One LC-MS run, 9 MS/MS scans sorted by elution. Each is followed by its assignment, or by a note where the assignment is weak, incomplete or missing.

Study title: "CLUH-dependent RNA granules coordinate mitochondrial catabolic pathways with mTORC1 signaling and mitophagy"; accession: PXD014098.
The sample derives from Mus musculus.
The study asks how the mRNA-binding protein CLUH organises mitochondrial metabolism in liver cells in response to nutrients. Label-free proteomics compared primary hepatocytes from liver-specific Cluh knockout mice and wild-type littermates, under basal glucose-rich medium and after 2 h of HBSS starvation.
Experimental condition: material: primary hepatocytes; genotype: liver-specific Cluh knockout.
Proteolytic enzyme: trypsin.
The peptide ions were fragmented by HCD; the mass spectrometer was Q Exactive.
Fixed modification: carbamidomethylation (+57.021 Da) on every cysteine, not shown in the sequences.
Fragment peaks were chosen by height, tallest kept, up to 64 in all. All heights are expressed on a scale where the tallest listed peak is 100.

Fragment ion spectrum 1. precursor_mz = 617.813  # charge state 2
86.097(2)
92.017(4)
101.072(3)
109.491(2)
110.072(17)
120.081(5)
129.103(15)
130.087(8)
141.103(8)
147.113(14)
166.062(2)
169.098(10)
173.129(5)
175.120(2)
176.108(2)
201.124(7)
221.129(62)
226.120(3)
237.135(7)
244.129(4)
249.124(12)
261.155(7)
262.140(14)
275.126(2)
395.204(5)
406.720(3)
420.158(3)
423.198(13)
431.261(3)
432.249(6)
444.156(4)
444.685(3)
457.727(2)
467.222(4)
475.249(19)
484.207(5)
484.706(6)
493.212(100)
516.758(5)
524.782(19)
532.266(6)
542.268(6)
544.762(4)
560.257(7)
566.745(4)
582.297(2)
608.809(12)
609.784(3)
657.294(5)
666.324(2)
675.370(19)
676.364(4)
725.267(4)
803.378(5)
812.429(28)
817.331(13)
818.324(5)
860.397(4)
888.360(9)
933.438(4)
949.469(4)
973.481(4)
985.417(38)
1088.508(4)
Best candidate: ADVHHGSVGLDK
Confidence: almost certain
Modified residues: none | Share of listed intensity explained: 39%
What each peak is:
86.097(2) <imm. L/I>
92.017(4) <n/a>
101.072(3) <n/a>
109.491(2) <n/a>
110.072(17) <imm. H>
120.081(5) <n/a>
129.103(15) <y1-18>
130.087(8) <y1-17>
141.103(8) <n/a>
147.113(14) <y1>
166.062(2) <n/a>
169.098(10) <n/a>
173.129(5) <n/a>
175.120(2) <n/a>
176.108(2) <n/a>
201.124(7) <n/a>
221.129(62) <n/a>
226.120(3) <n/a>
237.135(7) <n/a>
244.129(4) <y2-18>
249.124(12) <n/a>
261.155(7) <n/a>
262.140(14) <y2>
275.126(2) <n/a>
395.204(5) <a4>
406.720(3) <y8(2+)>
420.158(3) <n/a>
423.198(13) <b4>
431.261(3) <n/a>
432.249(6) <y4>
444.156(4) <n/a>
444.685(3) <n/a>
457.727(2) <n/a>
467.222(4) <n/a>
475.249(19) <y9(2+)>
484.207(5) <n/a>
484.706(6) <n/a>
493.212(100) <n/a>
516.758(5) <n/a>
524.782(19) <y10(2+)>
532.266(6) <a5>
542.268(6) <n/a>
544.762(4) <b11(2+)>
560.257(7) <b5>
566.745(4) <n/a>
582.297(2) <y11(2+)>
608.809(12) <precursor-18(2+)>
609.784(3) <n/a>
657.294(5) <n/a>
666.324(2) <n/a>
675.370(19) <y7>
676.364(4) <n/a>
725.267(4) <n/a>
803.378(5) <b8>
812.429(28) <y8>
817.331(13) <n/a>
818.324(5) <n/a>
860.397(4) <b9>
888.360(9) <n/a>
933.438(4) <n/a>
949.469(4) <y9>
973.481(4) <b10>
985.417(38) <n/a>
1088.508(4) <b11>

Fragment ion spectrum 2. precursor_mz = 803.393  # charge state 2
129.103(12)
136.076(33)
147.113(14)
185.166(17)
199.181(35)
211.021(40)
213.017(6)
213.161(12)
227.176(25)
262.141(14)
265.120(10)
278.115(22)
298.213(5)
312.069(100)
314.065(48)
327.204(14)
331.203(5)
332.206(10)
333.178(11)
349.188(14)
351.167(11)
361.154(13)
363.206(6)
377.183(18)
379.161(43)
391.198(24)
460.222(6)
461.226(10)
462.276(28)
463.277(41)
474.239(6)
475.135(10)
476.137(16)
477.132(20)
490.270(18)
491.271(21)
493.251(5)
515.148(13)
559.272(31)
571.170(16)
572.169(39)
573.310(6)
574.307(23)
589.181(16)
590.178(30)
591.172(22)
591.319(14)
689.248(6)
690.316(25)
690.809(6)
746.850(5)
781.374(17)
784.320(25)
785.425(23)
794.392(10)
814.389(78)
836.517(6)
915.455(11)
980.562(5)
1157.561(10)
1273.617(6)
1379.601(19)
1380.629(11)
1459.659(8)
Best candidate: IIAEGANGPTTPEADK with a sodium ion in place of a proton (+21.982 Da) (unlocalised)
Confidence: highly likely
What each peak is:
129.103(12) <y1-18>
136.076(33) <n/a>
147.113(14) <y1>
185.166(17) <n/a>
199.181(35) <a2>
211.021(40) <n/a>
213.017(6) <n/a>
213.161(12) <n/a>
227.176(25) <b2>
262.141(14) <y2>
265.120(10) <n/a>
278.115(22) <n/a>
298.213(5) <b3>
312.069(100) <n/a>
314.065(48) <n/a>
327.204(14) <n/a>
331.203(5) <n/a>
332.206(10) <n/a>
333.178(11) <y3>
349.188(14) <n/a>
351.167(11) <n/a>
361.154(13) <n/a>
363.206(6) <n/a>
377.183(18) <n/a>
379.161(43) <n/a>
391.198(24) <n/a>
460.222(6) <n/a>
461.226(10) <n/a>
462.276(28) <n/a>
463.277(41) <n/a>
474.239(6) <n/a>
475.135(10) <n/a>
476.137(16) <n/a>
477.132(20) <n/a>
490.270(18) <n/a>
491.271(21) <n/a>
493.251(5) <n/a>
515.148(13) <n/a>
559.272(31) <y5>
571.170(16) <n/a>
572.169(39) <n/a>
573.310(6) <n/a>
574.307(23) <n/a>
589.181(16) <n/a>
590.178(30) <n/a>
591.172(22) <n/a>
591.319(14) <n/a>
689.248(6) <n/a>
690.316(25) <y14(2+)>
690.809(6) <n/a>
746.850(5) <y15(2+)>
781.374(17) <n/a>
784.320(25) <n/a>
785.425(23) <n/a>
794.392(10) <precursor-18(2+)>
814.389(78) <n/a>
836.517(6) <n/a>
915.455(11) <y9>
980.562(5) <n/a>
1157.561(10) <y12>
1273.617(6) <b13>
1379.601(19) <y14>
1380.629(11) <n/a>
1459.659(8) <b15>

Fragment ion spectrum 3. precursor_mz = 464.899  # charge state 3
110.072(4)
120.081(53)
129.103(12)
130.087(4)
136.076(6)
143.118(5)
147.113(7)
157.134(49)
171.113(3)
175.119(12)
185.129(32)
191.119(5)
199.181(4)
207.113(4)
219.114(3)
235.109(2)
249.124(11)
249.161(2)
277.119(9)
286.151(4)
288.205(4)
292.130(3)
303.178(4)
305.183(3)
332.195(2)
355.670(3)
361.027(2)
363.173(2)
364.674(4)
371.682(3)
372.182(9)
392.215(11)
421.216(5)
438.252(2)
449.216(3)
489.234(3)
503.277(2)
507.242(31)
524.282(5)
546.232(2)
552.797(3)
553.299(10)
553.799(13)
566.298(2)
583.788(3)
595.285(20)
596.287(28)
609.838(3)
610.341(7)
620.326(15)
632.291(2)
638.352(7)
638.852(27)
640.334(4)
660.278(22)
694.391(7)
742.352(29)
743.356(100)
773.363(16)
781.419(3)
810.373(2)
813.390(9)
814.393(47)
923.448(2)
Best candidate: ERVCN[+0.9840]LIDSGTK
Confidence: highly likely
Modified residues: deamidation on N5 | Share of listed intensity explained: 18%
What each peak is:
110.072(4) <n/a>
120.081(53) <n/a>
129.103(12) <y1-18>
130.087(4) <y1-17>
136.076(6) <n/a>
143.118(5) <n/a>
147.113(7) <y1>
157.134(49) <n/a>
171.113(3) <n/a>
175.119(12) <n/a>
185.129(32) <n/a>
191.119(5) <n/a>
199.181(4) <n/a>
207.113(4) <n/a>
219.114(3) <n/a>
235.109(2) <n/a>
249.124(11) <n/a>
249.161(2) <n/a>
277.119(9) <n/a>
286.151(4) <b2>
288.205(4) <n/a>
292.130(3) <n/a>
303.178(4) <n/a>
305.183(3) <y3>
332.195(2) <n/a>
355.670(3) <n/a>
361.027(2) <n/a>
363.173(2) <n/a>
364.674(4) <n/a>
371.682(3) <n/a>
372.182(9) <n/a>
392.215(11) <y4>
421.216(5) <n/a>
438.252(2) <n/a>
449.216(3) <n/a>
489.234(3) <y5-18>
503.277(2) <n/a>
507.242(31) <y5>
524.282(5) <n/a>
546.232(2) <n/a>
552.797(3) <n/a>
553.299(10) <n/a>
553.799(13) <n/a>
566.298(2) <n/a>
583.788(3) <n/a>
595.285(20) <n/a>
596.287(28) <n/a>
609.838(3) <n/a>
610.341(7) <n/a>
620.326(15) <y6>
632.291(2) <n/a>
638.352(7) <n/a>
638.852(27) <n/a>
640.334(4) <n/a>
660.278(22) <b5>
694.391(7) <n/a>
742.352(29) <n/a>
743.356(100) <n/a>
773.363(16) <b6>
781.419(3) <n/a>
810.373(2) <n/a>
813.390(9) <n/a>
814.393(47) <n/a>
923.448(2) <n/a>

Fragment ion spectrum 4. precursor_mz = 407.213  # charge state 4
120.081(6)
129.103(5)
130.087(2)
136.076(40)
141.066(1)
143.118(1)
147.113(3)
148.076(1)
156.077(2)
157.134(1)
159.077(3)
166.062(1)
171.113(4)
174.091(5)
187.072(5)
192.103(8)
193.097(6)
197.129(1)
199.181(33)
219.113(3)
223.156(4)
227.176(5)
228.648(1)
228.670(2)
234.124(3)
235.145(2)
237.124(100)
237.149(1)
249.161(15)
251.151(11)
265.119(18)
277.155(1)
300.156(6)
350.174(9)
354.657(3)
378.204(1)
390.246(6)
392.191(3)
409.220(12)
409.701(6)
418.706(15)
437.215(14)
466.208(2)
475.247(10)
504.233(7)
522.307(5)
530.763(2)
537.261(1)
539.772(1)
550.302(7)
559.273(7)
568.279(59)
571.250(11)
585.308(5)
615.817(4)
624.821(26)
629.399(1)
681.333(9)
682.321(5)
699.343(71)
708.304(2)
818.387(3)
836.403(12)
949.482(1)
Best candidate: TYIIGELHPD[-18.0106]DRSK
Confidence: about even
Other candidates: TYIIGELHPDD[-18.0106]RSK [about even]
What each peak is (first sequence):
120.081(6) <n/a>
129.103(5) <y1-18>
130.087(2) <y1-17>
136.076(40) <imm. Y>
141.066(1) <n/a>
143.118(1) <int. IG-28>
147.113(3) <y1>
148.076(1) <n/a>
156.077(2) <n/a>
157.134(1) <n/a>
159.077(3) <int. GE-28>
166.062(1) <n/a>
171.113(4) <int. IG>
174.091(5) <n/a>
187.072(5) <int. GE>
192.103(8) <n/a>
193.097(6) <n/a>
197.129(1) <n/a>
199.181(33) <int. II-28>
219.113(3) <n/a>
223.156(4) <int. LH-28>
227.176(5) <int. II>
228.648(1) <n/a>
228.670(2) <n/a>
234.124(3) <n/a>
235.145(2) <n/a>
237.124(100) <a2>
237.149(1) <n/a>
249.161(15) <int. YI-28>
251.151(11) <int. LH>
265.119(18) <b2>
277.155(1) <int. YI>
300.156(6) <int. IGE>
350.174(9) <y6(2+)>
354.657(3) <n/a>
378.204(1) <b3>
390.246(6) <y3>
392.191(3) <n/a>
409.220(12) <n/a>
409.701(6) <y7-18(2+)>
418.706(15) <y7(2+)>
437.215(14) <int. GELH>
466.208(2) <int. PD[-18.0106]DR>
475.247(10) <y8(2+)>
504.233(7) <n/a>
522.307(5) <n/a>
530.763(2) <y9-18(2+)>
537.261(1) <n/a>
539.772(1) <y9(2+)>
550.302(7) <n/a>
559.273(7) <y10-18(2+)>
568.279(59) <y10(2+)>
571.250(11) <n/a>
585.308(5) <n/a>
615.817(4) <y11-18(2+)>
624.821(26) <y11(2+)>
629.399(1) <n/a>
681.333(9) <y6-18>
682.321(5) <y6-17>
699.343(71) <y6>
708.304(2) <n/a>
818.387(3) <y7-18>
836.403(12) <y7>
949.482(1) <y8>

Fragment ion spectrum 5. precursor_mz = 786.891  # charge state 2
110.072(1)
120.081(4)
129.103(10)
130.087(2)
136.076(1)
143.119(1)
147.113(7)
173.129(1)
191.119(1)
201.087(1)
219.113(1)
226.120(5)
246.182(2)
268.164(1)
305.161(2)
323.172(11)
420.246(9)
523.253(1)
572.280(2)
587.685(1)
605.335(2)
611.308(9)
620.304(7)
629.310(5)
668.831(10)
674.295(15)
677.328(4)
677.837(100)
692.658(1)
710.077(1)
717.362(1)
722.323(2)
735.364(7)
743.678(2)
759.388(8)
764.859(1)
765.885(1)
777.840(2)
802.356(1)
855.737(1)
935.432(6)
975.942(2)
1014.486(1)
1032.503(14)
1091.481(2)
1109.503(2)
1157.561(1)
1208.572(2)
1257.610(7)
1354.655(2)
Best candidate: FAPPQPAEPW[+31.9898]SSVK
Confidence: highly likely
Modified residues: dioxidation on W10 | Share of listed intensity explained: 74%
What each peak is:
110.072(1) <n/a>
120.081(4) <imm. F>
129.103(10) <y1-18>
130.087(2) <y1-17>
136.076(1) <n/a>
143.119(1) <n/a>
147.113(7) <y1>
173.129(1) <n/a>
191.119(1) <a2>
201.087(1) <int. AE>
219.113(1) <b2>
226.120(5) <int. PQ>
246.182(2) <y2>
268.164(1) <n/a>
305.161(2) <n/a>
323.172(11) <int. PPQ>
420.246(9) <y4>
523.253(1) <int. PQPAE>
572.280(2) <n/a>
587.685(1) <n/a>
605.335(2) <n/a>
611.308(9) <n/a>
620.304(7) <y5-18>
629.310(5) <y11(2+)>
668.831(10) <y12-18(2+)>
674.295(15) <n/a>
677.328(4) <n/a>
677.837(100) <y12(2+)>
692.658(1) <n/a>
710.077(1) <n/a>
717.362(1) <y6-18>
722.323(2) <n/a>
735.364(7) <y6>
743.678(2) <n/a>
759.388(8) <n/a>
764.859(1) <n/a>
765.885(1) <n/a>
777.840(2) <n/a>
802.356(1) <n/a>
855.737(1) <n/a>
935.432(6) <n/a>
975.942(2) <n/a>
1014.486(1) <y9-18>
1032.503(14) <y9>
1091.481(2) <n/a>
1109.503(2) <n/a>
1157.561(1) <n/a>
1208.572(2) <n/a>
1257.610(7) <y11>
1354.655(2) <y12>

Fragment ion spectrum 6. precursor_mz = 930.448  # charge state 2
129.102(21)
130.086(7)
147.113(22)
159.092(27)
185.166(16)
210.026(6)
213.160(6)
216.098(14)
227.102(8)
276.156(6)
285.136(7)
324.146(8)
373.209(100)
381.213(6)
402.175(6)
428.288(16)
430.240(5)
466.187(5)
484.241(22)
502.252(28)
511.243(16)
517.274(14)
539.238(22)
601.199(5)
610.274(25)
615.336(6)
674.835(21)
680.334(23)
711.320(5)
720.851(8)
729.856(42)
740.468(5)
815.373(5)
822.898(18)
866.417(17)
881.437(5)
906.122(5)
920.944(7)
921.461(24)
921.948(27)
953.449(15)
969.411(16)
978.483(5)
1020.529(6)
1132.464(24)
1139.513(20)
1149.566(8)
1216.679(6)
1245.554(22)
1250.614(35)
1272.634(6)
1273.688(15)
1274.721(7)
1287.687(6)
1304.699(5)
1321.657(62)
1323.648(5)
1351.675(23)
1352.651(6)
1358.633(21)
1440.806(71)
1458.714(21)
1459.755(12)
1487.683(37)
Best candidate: TNWHATEQ[+0.9840]YIIEPEK
Confidence: almost certain
Modified residues: deamidation on Q8 | Share of listed intensity explained: 61%
What each peak is:
129.102(21) <y1-18>
130.086(7) <y1-17>
147.113(22) <y1>
159.092(27) <imm. W>
185.166(16) <n/a>
210.026(6) <n/a>
213.160(6) <n/a>
216.098(14) <b2>
227.102(8) <int. EP>
276.156(6) <y2>
285.136(7) <n/a>
324.146(8) <int. WH>
373.209(100) <y3>
381.213(6) <n/a>
402.175(6) <b3>
428.288(16) <n/a>
430.240(5) <n/a>
466.187(5) <n/a>
484.241(22) <y4-18>
502.252(28) <y4>
511.243(16) <a4>
517.274(14) <n/a>
539.238(22) <b4>
601.199(5) <n/a>
610.274(25) <b5>
615.336(6) <y5>
674.835(21) <n/a>
680.334(23) <n/a>
711.320(5) <b6>
720.851(8) <y12-18(2+)>
729.856(42) <y12(2+)>
740.468(5) <n/a>
815.373(5) <n/a>
822.898(18) <y13(2+)>
866.417(17) <n/a>
881.437(5) <n/a>
906.122(5) <n/a>
920.944(7) <n/a>
921.461(24) <n/a>
921.948(27) <n/a>
953.449(15) <n/a>
969.411(16) <b8>
978.483(5) <n/a>
1020.529(6) <y8>
1132.464(24) <b9>
1139.513(20) <n/a>
1149.566(8) <y9>
1216.679(6) <n/a>
1245.554(22) <b10>
1250.614(35) <y10>
1272.634(6) <n/a>
1273.688(15) <n/a>
1274.721(7) <n/a>
1287.687(6) <n/a>
1304.699(5) <n/a>
1321.657(62) <y11>
1323.648(5) <n/a>
1351.675(23) <n/a>
1352.651(6) <n/a>
1358.633(21) <b11>
1440.806(71) <n/a>
1458.714(21) <y12>
1459.755(12) <n/a>
1487.683(37) <b12>

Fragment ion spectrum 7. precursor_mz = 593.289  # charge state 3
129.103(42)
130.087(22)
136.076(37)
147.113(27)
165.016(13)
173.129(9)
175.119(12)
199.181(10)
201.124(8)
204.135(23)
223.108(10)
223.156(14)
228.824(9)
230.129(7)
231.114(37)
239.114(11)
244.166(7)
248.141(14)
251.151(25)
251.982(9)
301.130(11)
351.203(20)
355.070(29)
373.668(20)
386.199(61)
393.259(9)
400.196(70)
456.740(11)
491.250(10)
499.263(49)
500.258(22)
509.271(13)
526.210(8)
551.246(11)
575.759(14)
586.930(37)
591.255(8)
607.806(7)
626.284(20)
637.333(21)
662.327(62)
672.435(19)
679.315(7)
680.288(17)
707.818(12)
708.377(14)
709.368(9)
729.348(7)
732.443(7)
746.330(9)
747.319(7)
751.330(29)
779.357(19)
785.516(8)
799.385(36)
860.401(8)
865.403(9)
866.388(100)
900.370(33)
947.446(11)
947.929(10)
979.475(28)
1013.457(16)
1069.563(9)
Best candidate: NRLDYHISVQ[+0.9840]NMMR
Confidence: highly likely
Modified residues: deamidation on Q10 | Share of listed intensity explained: 38%
What each peak is:
129.103(42) <n/a>
130.087(22) <n/a>
136.076(37) <imm. Y>
147.113(27) <n/a>
165.016(13) <n/a>
173.129(9) <n/a>
175.119(12) <y1>
199.181(10) <n/a>
201.124(8) <n/a>
204.135(23) <n/a>
223.108(10) <n/a>
223.156(14) <n/a>
228.824(9) <n/a>
230.129(7) <n/a>
231.114(37) <n/a>
239.114(11) <n/a>
244.166(7) <n/a>
248.141(14) <n/a>
251.151(25) <n/a>
251.982(9) <n/a>
301.130(11) <n/a>
351.203(20) <n/a>
355.070(29) <n/a>
373.668(20) <n/a>
386.199(61) <n/a>
393.259(9) <n/a>
400.196(70) <b6(2+)>
456.740(11) <b7(2+)>
491.250(10) <b8-18(2+)>
499.263(49) <b4>
500.258(22) <b8(2+)>
509.271(13) <n/a>
526.210(8) <n/a>
551.246(11) <y4>
575.759(14) <n/a>
586.930(37) <n/a>
591.255(8) <n/a>
607.806(7) <n/a>
626.284(20) <n/a>
637.333(21) <n/a>
662.327(62) <b5>
672.435(19) <n/a>
679.315(7) <n/a>
680.288(17) <y5>
707.818(12) <n/a>
708.377(14) <n/a>
709.368(9) <n/a>
729.348(7) <n/a>
732.443(7) <n/a>
746.330(9) <n/a>
747.319(7) <n/a>
751.330(29) <n/a>
779.357(19) <y6>
785.516(8) <n/a>
799.385(36) <b6>
860.401(8) <n/a>
865.403(9) <n/a>
866.388(100) <y7>
900.370(33) <n/a>
947.446(11) <n/a>
947.929(10) <n/a>
979.475(28) <y8>
1013.457(16) <n/a>
1069.563(9) <n/a>

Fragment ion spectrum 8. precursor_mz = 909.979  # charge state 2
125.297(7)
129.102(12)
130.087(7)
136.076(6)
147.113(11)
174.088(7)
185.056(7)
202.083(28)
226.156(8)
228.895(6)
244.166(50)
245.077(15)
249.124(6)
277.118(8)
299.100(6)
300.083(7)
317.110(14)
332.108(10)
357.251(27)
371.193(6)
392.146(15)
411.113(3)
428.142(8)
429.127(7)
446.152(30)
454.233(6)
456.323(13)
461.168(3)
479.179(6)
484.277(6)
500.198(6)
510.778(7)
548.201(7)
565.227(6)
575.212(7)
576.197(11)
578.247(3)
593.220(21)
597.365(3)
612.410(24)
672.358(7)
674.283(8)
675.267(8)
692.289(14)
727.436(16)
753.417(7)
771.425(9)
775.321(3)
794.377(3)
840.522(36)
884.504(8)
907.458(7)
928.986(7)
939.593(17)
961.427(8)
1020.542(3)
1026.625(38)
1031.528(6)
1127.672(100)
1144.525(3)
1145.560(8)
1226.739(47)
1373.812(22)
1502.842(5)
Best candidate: NSDQ[+0.9840]FVTSVLDGVVLPK
Confidence: almost certain
Modified residues: deamidation on Q4 | Share of listed intensity explained: 84%
What each peak is:
125.297(7) <n/a>
129.102(12) <y1-18>
130.087(7) <y1-17>
136.076(6) <n/a>
147.113(11) <y1>
174.088(7) <a2>
185.056(7) <b2-17>
202.083(28) <b2>
226.156(8) <y2-18>
228.895(6) <n/a>
244.166(50) <y2>
245.077(15) <int. DQ[+0.9840]>
249.124(6) <int. Q[+0.9840]F-28>
277.118(8) <int. Q[+0.9840]F>
299.100(6) <b3-18>
300.083(7) <b3-17>
317.110(14) <b3>
332.108(10) <int. SDQ[+0.9840]>
357.251(27) <y3>
371.193(6) <int. DGVV>
392.146(15) <int. DQ[+0.9840]F>
411.113(3) <n/a>
428.142(8) <b4-18>
429.127(7) <b4-17>
446.152(30) <b4>
454.233(6) <n/a>
456.323(13) <y4>
461.168(3) <n/a>
479.179(6) <int. SDQ[+0.9840]F>
484.277(6) <n/a>
500.198(6) <n/a>
510.778(7) <n/a>
548.201(7) <n/a>
565.227(6) <a5>
575.212(7) <b5-18>
576.197(11) <b5-17>
578.247(3) <n/a>
593.220(21) <b5>
597.365(3) <n/a>
612.410(24) <y6>
672.358(7) <n/a>
674.283(8) <b6-18>
675.267(8) <b6-17>
692.289(14) <b6>
727.436(16) <y7>
753.417(7) <n/a>
771.425(9) <n/a>
775.321(3) <b7-18>
794.377(3) <n/a>
840.522(36) <y8>
884.504(8) <n/a>
907.458(7) <n/a>
928.986(7) <n/a>
939.593(17) <y9>
961.427(8) <b9-18>
1020.542(3) <n/a>
1026.625(38) <y10>
1031.528(6) <n/a>
1127.672(100) <y11>
1144.525(3) <n/a>
1145.560(8) <n/a>
1226.739(47) <y12>
1373.812(22) <y13>
1502.842(5) <y14>

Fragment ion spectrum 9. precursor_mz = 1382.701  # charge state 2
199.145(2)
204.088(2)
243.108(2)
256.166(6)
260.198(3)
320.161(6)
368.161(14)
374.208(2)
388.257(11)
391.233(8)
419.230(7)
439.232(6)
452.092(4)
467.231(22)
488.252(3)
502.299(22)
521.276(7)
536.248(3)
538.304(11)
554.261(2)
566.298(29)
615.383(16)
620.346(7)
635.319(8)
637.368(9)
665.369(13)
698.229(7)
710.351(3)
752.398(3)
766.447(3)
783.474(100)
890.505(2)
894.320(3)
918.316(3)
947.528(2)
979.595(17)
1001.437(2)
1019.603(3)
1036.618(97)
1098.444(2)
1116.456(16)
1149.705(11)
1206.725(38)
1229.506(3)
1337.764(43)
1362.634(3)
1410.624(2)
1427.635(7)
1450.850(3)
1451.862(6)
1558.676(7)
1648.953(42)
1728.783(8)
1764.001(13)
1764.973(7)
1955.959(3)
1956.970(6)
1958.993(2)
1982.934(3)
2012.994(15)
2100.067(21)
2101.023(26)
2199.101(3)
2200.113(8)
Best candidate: unassigned